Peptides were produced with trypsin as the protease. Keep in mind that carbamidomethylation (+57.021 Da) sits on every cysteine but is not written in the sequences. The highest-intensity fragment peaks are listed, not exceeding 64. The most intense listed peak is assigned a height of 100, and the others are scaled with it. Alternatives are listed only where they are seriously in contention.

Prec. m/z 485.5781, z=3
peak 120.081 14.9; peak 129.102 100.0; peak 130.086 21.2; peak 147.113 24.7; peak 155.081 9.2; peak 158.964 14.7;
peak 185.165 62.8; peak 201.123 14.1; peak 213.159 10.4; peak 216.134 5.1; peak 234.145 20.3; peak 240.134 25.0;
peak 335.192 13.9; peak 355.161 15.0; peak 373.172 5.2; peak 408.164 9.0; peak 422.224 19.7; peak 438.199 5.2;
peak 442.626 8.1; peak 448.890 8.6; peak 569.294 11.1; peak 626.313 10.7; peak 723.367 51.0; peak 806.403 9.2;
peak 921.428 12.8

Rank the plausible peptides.
IVEKDM[Oxidation]PGFSTSK (prob. 0.99)

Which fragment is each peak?
mz,ion
120.081,imm(F)
129.102,y1-H2O
130.086,y1-NH3
147.113,y1
155.081,int(PG)
185.165,a2
213.159,b2
216.134,y2-H2O
234.145,y2
335.192,y3
355.161,int(EKD-H2O)
373.172,int(EKD)
422.224,y4
569.294,y5
626.313,y6
723.367,y7
806.403,y8-CH4SO
921.428,y9-CH4SO

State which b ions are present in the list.
b2.

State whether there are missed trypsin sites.
1 missed: after K4.

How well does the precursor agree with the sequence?
Referenced to the computed m/z of 485.5780, the error is +0.1 ppm.